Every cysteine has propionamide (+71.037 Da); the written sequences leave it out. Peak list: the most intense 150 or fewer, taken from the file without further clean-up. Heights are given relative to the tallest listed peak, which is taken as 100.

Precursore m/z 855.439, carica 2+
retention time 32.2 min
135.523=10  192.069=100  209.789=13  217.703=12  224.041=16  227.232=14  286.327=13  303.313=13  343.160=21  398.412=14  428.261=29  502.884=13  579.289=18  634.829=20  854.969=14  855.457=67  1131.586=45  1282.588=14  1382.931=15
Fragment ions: 343.160 -> b3; 428.261 -> y4; 579.289 -> b5; 634.829 -> y12++; 1131.586 -> y11
Peptide matches:
1) EVNVHGQGNLAYPGVR, 0.90
Modifications: none
Chemical formula: C74H116N24O23
Monoisotopic mass: 1708.8645 Da
Backbone bonds with an ion: 4 of 15
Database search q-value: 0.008

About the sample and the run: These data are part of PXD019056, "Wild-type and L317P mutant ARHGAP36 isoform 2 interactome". Sample: Mus musculus. Experimental condition: strain: NIH-3T3; material: fibroblast cells; treatment: retroviral transduction of ARHGAP36-LAP; time: 24 hours after transduction; medium: DMEM with 10% calf serum; extract: LAP tandem affinity purification (anti-GFP and S-protein beads), on-bead digest. The sample was digested using trypsin.